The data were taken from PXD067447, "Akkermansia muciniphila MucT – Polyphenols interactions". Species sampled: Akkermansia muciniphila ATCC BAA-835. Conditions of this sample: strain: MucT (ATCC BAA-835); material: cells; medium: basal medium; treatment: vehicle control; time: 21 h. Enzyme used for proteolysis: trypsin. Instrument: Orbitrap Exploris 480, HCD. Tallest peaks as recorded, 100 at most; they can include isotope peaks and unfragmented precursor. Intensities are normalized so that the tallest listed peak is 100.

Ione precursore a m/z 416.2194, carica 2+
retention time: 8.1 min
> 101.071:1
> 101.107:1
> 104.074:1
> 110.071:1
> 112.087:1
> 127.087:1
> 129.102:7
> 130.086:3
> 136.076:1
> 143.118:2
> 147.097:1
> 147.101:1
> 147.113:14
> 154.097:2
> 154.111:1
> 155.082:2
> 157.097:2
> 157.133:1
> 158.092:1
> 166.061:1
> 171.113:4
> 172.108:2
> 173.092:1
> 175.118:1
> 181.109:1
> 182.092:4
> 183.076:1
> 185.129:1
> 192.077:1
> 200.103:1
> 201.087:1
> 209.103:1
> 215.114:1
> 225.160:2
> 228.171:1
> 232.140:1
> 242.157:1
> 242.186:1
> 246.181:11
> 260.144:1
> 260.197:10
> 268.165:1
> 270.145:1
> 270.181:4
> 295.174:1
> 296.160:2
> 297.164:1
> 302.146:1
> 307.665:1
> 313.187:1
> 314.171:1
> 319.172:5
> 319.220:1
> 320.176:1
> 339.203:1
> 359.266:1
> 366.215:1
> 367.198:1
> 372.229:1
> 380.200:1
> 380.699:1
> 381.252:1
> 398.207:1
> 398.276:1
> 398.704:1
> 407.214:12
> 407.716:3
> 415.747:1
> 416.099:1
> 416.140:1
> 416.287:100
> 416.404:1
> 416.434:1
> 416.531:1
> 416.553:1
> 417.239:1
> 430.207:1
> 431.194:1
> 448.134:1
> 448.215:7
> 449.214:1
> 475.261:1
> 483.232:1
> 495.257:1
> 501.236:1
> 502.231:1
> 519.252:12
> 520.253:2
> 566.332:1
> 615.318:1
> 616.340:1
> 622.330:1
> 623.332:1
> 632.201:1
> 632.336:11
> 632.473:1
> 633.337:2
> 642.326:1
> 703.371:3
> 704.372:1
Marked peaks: y1 at 175.118, y2 at 232.140, y3 at 319.172, y4 at 448.215, y5 at 519.252, y6 at 632.336, y7 at 703.371, b2 at 200.103, b3 at 313.187, y1-NH3 at 158.092, y2-NH3 at 215.114, y3-NH3 at 302.146, y4-H2O at 430.207, y5-H2O at 501.236, y5-NH3 at 502.231, y6-H2O++ at 307.665, b2-H2O at 182.092, b2-NH3 at 183.076, b3-H2O at 295.174, b3-NH3 at 296.160, b4-H2O at 366.215, b4-NH3 at 367.198, b5-H2O at 495.257, a1 at 101.071, a2 at 172.108, prec-H2O++ at 407.214, int. AL-CO at 157.133, int. AE-CO at 173.092, int. AL at 185.129, int. AE at 201.087, int. LAE at 314.171, imm R-NH3 at 112.087, b3-NH3 13C at 297.164, y3 13C at 320.176, prec-H2O++ 13C at 407.716, y4 13C at 449.214, y5 13C at 520.253, y6 13C at 633.337, y7 13C at 704.372
ID: QALAESGR (confident)
Chemical formula: C33H58N12O13 | Precursor mass error: -0.5 ppm | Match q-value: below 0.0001 | Protein match: Glucose-6-phosphate isomerase (pgi, B2UNS2) | Residues: 393-400 | Taxon: Akkermansia muciniphila | Measured neutral mass: 830.424 Da | Order not fixed by the main ion series: none